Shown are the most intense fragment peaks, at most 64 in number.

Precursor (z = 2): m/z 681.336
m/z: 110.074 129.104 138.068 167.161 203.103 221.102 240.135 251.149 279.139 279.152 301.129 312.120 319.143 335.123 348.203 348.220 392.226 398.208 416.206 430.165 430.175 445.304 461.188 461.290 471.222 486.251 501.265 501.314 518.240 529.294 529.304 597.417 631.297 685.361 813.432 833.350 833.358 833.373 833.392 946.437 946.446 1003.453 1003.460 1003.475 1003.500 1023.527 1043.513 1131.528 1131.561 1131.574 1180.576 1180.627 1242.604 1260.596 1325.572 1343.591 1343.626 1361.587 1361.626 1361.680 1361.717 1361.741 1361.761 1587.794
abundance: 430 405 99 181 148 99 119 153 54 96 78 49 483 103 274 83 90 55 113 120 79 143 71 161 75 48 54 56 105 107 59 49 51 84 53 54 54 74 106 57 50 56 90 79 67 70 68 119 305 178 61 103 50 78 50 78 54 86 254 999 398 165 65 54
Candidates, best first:
* TEKGISDLAQHY [high]
Modified residues: none; Cleavages seen: 8 of 11; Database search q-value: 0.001; Protein's organism: Homo sapiens; Precursor neutral mass: 1360.657 Da; Order taken from the database: S6-L8, A9-Q10
Ion assignments:
110.074: H immonium
203.103: a(2)
301.129: y(2)-18
319.143: y(2)
398.208: b(4)-18
416.206: b(4)
430.175: y(3)-17
518.240: y(4)
529.294: b(5)
833.373: y(7)
946.446: y(8)
1003.475: y(9)
1043.513: b(10)
1131.574: y(10)
1180.576: b(11)
1242.604: y(11)-18
1260.596: y(11)

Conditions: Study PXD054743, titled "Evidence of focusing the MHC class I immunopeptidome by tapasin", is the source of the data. The sample is from Homo sapiens. The study asks whether the peptide-editing chaperone tapasin focuses the MHC class I peptide repertoire toward high-affinity ligands. MHC class I peptides were eluted from 721.220 cells engineered to express tapasin and one of three closely related allomorphs: HLA-B*44:02 (tapasin dependent), HLA-B*44:05 (tapasin independent) or HLA-B*44:05 W147A (tapasin dependent). The peptides of each line were fractionated into pools and analysed by mass spectrometry. Sample details: strain: LCL 721.220; material: B-lymphoblast cell line; genotype: HLA-B*44:02 with tapasin; extract: MHC class I immunoaffinity purified peptides, acid eluted; fraction: 3. Protease digestion: not performed. Acquisition instrument: TripleTOF 5600.